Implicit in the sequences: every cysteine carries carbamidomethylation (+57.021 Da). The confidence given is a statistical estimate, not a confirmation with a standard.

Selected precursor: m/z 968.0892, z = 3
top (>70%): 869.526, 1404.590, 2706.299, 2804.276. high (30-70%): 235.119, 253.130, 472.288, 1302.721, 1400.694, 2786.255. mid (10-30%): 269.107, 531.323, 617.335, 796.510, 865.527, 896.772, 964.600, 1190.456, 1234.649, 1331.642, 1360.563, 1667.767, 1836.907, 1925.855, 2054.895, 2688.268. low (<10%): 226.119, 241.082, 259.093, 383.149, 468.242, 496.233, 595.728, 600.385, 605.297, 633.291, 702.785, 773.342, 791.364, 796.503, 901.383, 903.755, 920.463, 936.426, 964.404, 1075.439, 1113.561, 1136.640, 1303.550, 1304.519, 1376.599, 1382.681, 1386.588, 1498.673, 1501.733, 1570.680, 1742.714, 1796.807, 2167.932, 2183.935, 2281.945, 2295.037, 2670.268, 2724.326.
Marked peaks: 1404.590 b12, 1400.694 y13-H3PO4, 472.288 y4, 1190.456 b10, 964.600 y9-H3PO4, 865.527 y8-H3PO4, 1386.588 b12-H2O, 796.503 y7, 1303.550 b11, 600.385 y5, 702.785 b12++, 1501.733 y14-H3PO4, 595.728 b10++, 1742.714 b16-H3PO4, 1498.673 y13, 1075.439 b9, 1136.640 y11-H3PO4, 791.364 y14-H2O++, 1376.599 a12, 1570.680 b14-H3PO4
Best match: DNEEREQSSDLTPS(ph)GDVS(ph)PVKPLSR
Chance of being right: 0.90
Elemental formula: C112H186N34O52P2; Matched intensity: 28%; Bond coverage: 7 of 24; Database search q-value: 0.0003; Protein match: Microprocessor complex subunit DGCR8 (DGCR8, Q8WYQ5); Protein positions: 360-384

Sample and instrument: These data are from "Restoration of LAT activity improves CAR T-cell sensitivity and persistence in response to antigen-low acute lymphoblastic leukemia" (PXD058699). Taxon: Homo sapiens. The digest was prepared with trypsin. Instrument of acquisition: Q Exactive HF-X. Charge deconvolution was applied to those fragments whose charge was readable.